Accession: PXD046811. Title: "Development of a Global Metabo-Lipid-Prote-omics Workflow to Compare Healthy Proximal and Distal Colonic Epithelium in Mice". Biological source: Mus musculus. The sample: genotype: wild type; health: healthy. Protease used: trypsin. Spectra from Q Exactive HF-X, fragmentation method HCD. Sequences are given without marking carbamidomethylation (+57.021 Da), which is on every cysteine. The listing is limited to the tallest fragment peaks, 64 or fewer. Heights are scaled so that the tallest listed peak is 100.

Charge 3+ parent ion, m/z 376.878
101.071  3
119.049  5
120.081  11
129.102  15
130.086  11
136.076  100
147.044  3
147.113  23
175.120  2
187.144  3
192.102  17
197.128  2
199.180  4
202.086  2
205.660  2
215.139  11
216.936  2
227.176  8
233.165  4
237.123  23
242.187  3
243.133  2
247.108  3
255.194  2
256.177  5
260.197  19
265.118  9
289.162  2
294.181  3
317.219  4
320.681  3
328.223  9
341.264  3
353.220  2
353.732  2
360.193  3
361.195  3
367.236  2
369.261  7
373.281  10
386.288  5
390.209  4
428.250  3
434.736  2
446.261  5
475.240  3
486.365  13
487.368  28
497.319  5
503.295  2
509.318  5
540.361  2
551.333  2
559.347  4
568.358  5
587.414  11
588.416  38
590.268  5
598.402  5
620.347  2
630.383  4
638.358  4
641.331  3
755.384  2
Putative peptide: IFLDHIGGTR - 0.90
Mods: none
Matched intensity: 6%
Cleavages seen: 6 of 9
Source protein: Protein yippee-like 5 (Ypel5, P62700)
Species: Mus musculus
Order not shown by the fragments: I1-F2, G7-T9
Peak identities: imm(F) at 120.081, y1+ at 175.120, a2+ at 233.165, y6++ at 320.681, y4+ at 390.209, y8++ at 434.736, y5+ at 503.295, y7+ at 755.384